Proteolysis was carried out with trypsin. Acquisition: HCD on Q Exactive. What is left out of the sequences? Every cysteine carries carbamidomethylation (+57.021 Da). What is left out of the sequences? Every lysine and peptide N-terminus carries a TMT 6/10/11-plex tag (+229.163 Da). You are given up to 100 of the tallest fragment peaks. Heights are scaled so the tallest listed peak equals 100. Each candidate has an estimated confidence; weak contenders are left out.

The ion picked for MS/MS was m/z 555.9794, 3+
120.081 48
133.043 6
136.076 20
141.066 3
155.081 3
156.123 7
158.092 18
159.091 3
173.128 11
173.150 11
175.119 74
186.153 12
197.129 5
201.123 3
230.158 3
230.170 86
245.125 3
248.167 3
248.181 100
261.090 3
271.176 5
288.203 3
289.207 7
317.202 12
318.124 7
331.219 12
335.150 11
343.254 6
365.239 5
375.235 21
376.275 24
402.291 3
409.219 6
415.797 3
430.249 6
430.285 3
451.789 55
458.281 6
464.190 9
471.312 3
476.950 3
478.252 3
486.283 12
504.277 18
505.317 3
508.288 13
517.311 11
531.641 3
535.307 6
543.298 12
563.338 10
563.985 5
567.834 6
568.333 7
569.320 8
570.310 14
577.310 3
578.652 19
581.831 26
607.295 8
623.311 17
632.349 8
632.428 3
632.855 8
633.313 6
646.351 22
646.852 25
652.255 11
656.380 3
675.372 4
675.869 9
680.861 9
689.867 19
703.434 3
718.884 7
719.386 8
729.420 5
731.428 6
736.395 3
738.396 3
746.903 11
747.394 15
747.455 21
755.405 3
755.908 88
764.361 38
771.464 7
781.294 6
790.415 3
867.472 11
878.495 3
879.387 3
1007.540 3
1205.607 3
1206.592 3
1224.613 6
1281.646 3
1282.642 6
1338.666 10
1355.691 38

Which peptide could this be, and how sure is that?
SLKDMEESIR, very high, 99%

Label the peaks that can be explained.
175.119 -> y1, 288.203 -> y2, 375.235 -> y3, 504.277 -> y4, 764.361 -> y6, 879.387 -> y7, 675.372 -> y9++, 317.202 -> b1, 430.285 -> b2, 451.789 -> b4++, 517.311 -> b5++, 581.831 -> b6++, 646.351 -> b7++, 689.867 -> b8++, 158.092 -> y1-NH3, 271.176 -> y2-NH3, 680.861 -> b8-H2O++, 289.207 -> a1, 402.291 -> a2, 230.170 -> tag ion, 646.852 -> b7++ 13C

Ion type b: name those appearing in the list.
b1, b2, b4, b5, b6, b7 and b8.

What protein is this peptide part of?
Glucosidase 2 subunit beta (PRKCSH, P14314), residues 383 to 392.